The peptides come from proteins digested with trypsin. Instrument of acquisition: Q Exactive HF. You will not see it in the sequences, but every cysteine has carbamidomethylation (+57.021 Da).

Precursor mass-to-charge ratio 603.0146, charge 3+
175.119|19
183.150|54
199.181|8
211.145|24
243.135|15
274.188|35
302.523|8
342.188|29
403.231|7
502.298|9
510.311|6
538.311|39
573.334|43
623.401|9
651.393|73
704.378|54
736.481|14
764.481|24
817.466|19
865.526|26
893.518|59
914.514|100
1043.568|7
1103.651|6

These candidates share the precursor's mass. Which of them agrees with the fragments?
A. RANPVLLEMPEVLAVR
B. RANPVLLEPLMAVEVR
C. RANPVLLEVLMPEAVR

B, namely RANPVLLEPLMAVEVR.

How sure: 0.99
Peak labels: 175.119 y1, 183.150 PL-CO internal, 211.145 PL internal, 243.135 LE internal, 274.188 y2, 342.188 b3, 403.231 y3, 502.298 y4, 538.311 b5, 573.334 y5, 623.401 a6, 651.393 b6, 704.378 y6, 736.481 a7, 764.481 b7, 817.466 y7, 865.526 a8, 893.518 b8, 914.514 y8, 1103.651 b10